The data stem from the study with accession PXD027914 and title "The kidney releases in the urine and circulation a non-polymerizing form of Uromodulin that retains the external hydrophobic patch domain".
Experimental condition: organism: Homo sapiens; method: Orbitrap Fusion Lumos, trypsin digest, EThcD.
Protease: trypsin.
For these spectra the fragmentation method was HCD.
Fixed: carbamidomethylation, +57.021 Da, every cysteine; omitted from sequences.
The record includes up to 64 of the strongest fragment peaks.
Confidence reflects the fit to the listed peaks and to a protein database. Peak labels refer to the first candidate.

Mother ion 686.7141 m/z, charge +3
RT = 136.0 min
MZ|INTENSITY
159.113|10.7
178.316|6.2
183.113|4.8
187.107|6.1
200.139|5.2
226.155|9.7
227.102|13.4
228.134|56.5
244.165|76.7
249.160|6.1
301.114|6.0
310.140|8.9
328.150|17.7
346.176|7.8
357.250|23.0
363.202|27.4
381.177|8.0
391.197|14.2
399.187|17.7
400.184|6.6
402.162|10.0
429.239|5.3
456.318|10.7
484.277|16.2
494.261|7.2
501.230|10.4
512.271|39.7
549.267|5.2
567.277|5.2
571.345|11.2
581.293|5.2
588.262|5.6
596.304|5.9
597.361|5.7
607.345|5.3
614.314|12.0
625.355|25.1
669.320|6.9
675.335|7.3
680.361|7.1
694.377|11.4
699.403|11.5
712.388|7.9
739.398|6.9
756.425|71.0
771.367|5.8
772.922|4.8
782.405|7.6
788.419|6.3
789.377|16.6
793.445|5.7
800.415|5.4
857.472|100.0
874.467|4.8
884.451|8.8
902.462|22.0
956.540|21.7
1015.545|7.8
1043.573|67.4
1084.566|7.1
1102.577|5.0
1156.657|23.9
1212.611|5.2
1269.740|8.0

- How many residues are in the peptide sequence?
  It has 20 residues.

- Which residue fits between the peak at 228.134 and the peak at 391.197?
  The distance between the peaks is 163.063, which fits the residue mass of tyrosine (Y), 163.063.

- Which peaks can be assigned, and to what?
  y2 +PK: 244.165
y3 +L: 357.250
y4 +V: 456.318
y5 +D: 571.345
y6 +Q: 699.403
y7 +G: 756.425
y8 +T: 857.472
y8++: 429.239
y9 +V: 956.540
y10 +S: 1043.573
y11 +I: 1156.657
y12 +L: 1269.740
b3 +GGL: 228.134
b4 +Y: 391.197
b8: 789.377
b9 +L: 902.462
b10 +I: 1015.545
b11 +S: 1102.577
y2-H2O: 226.155
y7-NH3: 739.398
b8-H2O: 771.367
b9-H2O: 884.451
b11-H2O: 1084.566
a3: 200.139
a4: 363.202
a9: 874.467
int SV-CO: 159.113
int SV: 187.107
int PE: 227.102
int GQD: 301.114
int PET-H2O: 310.140
int PET: 328.150
int PETA: 399.187
int GQDV: 400.184
int TGQD: 402.162
int PETAL: 512.271
int PETALI: 625.355

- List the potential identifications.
  GGLYPETALISVTGQDVLPK
ID confidence: high, 90%
Not ruled out: -

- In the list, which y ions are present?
  y2, y3, y4, y5, y6, y7, y8, y9, y10, y11 and y12.

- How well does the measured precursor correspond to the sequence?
  Expected m/z 686.7088; deviation +7.8 ppm.

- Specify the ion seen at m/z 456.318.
  m/z 456.318 is assigned as y4, that is, the last 4 residues (VLPK), charge 1+.